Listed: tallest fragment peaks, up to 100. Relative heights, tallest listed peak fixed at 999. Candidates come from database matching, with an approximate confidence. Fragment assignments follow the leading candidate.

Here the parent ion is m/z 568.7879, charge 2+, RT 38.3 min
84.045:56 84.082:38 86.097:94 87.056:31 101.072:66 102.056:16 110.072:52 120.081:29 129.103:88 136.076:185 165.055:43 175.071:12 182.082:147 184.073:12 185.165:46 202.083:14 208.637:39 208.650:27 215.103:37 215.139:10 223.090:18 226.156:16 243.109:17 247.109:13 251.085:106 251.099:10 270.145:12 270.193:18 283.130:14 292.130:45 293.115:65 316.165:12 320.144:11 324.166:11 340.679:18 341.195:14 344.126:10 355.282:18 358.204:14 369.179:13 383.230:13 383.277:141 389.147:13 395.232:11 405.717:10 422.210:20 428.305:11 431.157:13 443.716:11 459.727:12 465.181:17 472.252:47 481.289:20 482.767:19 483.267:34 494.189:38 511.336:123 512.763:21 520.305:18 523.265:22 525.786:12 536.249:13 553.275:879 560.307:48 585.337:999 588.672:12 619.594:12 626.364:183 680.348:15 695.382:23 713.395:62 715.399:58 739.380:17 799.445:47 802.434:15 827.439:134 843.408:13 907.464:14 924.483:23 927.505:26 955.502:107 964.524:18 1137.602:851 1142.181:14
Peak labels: 84.045 (imm. Q-NH3), 86.097 (imm. L/I), 87.056 (imm. N), 101.072 (imm. Q), 136.076 (imm. Y), 182.082 (y_1), 270.193 (b_2), 292.130 (y_2-H2O), 293.115 (y_2-NH3), 355.282 (a_3), 383.277 (b_3), 494.189 (y_4-NH3), 511.336 (b_4), 626.364 (b_5), 695.382 (b_6-H2O), 713.395 (b_6), 799.445 (a_7), 827.439 (b_7), 927.505 (a_8), 955.502 (b_8)
Proposed sequence: RLIQDSNQY (99%)
Molecular formula: C48H77N15O17
Error: -0.8 ppm
Share of listed intensity explained: 28%
Bond coverage: 7 of 8
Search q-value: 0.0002
Protein match: Unconventional myosin-Vc (MYO5C, Q9NQX4)
Species: Homo sapiens

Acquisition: In terms of species, the sample is from Homo sapiens. Sample conditions: material: ovarian tumor tissue; clinical group: high-grade serous ovarian carcinoma; extract: MHC class I immunoprecipitated peptides (W6/32). The workflow contained no protease digestion step. MS/MS acquired on Q Exactive HF.